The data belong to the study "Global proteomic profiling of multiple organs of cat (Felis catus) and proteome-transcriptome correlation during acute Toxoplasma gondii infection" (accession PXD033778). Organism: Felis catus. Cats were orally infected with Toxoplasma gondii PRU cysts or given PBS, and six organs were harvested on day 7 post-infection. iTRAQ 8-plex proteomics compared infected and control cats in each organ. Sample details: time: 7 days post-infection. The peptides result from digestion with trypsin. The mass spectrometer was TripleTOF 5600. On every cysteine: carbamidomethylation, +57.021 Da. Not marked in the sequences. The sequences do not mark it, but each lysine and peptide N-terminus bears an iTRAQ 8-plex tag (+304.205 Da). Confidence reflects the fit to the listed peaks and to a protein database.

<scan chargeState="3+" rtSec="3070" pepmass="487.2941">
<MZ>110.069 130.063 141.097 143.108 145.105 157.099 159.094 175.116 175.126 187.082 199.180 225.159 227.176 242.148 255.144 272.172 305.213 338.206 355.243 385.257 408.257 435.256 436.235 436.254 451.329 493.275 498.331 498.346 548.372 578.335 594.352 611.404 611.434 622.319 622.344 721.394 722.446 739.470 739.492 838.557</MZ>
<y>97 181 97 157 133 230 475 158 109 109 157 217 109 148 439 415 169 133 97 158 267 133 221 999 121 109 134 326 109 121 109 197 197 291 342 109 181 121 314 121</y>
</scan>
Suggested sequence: MWVQLLIPR (prob. 99%)
Calculated monoisotopic mass: 1458.8688 Da
Mass error: -5.7 ppm
Matched intensity: 61%
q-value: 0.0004
Protein: Proteasome activator complex subunit 3 (PSME3, A0ABI7X7V5)
Residues: 149-157
Protein's organism: Felis catus
Observed mass: 1458.860 Da
Labelled peaks:
- 159.09: Imm-W
- 175.12: y1
- 199.18: int. LL-CO
- 227.18: int. LL
- 255.14: y2-NH3
- 272.17: y2
- 305.21: intact tag
- 385.26: y3
- 408.26: a1
- 436.25: b1
- 498.35: y4
- 594.35: a2
- 611.43: y5
- 622.34: b2
- 721.39: b3
- 722.45: y6-NH3
- 739.49: y6
- 838.56: y7